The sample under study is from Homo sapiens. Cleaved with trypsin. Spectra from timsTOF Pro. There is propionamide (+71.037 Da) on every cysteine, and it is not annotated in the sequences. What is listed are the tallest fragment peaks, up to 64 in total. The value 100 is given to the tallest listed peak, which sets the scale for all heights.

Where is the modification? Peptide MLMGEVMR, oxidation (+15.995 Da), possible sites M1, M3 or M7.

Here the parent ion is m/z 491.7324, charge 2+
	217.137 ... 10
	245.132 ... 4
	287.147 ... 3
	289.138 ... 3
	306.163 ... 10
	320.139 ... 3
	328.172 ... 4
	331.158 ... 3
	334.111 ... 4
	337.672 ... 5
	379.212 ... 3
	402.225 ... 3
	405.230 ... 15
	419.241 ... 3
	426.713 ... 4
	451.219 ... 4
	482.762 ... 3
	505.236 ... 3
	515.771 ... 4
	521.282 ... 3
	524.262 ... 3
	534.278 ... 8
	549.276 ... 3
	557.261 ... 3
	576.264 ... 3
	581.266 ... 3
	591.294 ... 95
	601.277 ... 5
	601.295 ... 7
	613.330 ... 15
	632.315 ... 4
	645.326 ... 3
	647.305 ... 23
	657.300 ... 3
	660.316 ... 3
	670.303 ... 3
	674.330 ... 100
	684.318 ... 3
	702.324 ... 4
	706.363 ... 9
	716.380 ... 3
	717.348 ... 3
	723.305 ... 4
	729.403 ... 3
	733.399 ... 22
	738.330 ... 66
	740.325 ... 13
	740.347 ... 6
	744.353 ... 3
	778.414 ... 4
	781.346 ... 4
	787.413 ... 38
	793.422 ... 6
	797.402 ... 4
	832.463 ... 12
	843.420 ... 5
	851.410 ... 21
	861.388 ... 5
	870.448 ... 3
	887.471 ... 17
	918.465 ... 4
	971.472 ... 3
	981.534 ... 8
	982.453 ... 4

Result: site M3, MLM[Oxidation]GEVMR. Checked against b2 at 245.132, y6 at 738.330 and y7 at 851.410: M3 fits, no fit for M1. Take y2 at 306.163, y3 at 405.230 and y5 at 591.294: this evidence fits M3 and not M7.

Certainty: confident
Peak labels: {"a2": 217.137, "b2": 245.132, "y5-H2O++": 287.147, "y2-NH3": 289.138, "y2": 306.163, "b3-CH4SO": 328.172, "y3": 405.230, "y4": 534.278, "y5": 591.294, "y6-CH4SO": 674.330, "y6": 738.330, "y7-CH4SO": 787.413, "y7": 851.410, "precursor": 982.453}